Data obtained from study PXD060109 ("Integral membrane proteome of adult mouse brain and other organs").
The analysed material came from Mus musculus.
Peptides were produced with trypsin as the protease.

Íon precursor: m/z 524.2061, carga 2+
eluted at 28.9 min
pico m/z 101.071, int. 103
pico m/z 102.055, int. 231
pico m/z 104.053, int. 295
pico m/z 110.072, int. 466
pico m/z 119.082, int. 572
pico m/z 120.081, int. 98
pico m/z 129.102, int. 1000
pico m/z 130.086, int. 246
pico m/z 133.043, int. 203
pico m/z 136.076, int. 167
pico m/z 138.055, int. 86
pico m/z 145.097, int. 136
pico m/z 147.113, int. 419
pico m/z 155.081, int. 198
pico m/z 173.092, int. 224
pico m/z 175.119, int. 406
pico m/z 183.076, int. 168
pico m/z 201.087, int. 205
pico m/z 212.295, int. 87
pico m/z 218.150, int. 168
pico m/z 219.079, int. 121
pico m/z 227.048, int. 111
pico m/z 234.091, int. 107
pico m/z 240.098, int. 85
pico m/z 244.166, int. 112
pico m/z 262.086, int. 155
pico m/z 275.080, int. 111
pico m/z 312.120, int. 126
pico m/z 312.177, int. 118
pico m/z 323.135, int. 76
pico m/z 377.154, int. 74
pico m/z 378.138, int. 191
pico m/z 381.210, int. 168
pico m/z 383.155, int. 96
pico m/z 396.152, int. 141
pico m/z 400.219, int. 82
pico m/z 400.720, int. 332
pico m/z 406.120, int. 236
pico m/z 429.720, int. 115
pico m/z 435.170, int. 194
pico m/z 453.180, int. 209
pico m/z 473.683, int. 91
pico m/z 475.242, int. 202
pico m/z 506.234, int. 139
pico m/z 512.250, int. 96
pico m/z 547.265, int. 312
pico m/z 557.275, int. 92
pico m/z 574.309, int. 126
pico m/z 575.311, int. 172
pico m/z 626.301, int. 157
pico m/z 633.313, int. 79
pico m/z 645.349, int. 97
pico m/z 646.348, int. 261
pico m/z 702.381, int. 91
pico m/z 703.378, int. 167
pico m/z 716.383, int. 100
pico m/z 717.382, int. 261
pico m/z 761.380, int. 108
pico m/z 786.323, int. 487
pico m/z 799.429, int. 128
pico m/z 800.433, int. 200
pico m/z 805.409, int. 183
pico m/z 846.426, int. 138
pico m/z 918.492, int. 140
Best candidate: TC[Carbamidomethyl]C[Carbamidomethyl]NMYAK 99%
Modifications: carbamidomethylation on C2 and carbamidomethylation on C3 | Elemental formula: C41H66N12O14S3 | Calculated monoisotopic mass: 1046.3984 Da | Explained intensity: 33% | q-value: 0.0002
Identified fragments:
129.10  y1-H2O
786.32  y6
147.11  y1
104.05  imm. M
130.09  y1-NH3
406.12  internal C[Carbamidomethyl]NM
133.04  imm. C(cam)
218.15  y2
381.21  y3
136.08  imm. Y
626.30  y5
262.09  b2
234.09  a2
512.25  y4
473.68  y7^2
Likely also present: EAEAAVYHR, 2+, precursor 523.26. Ions: y1 175.12, b2 201.09, y2 312.18, y3 475.24, y4 574.31, y5 645.35, y6 716.38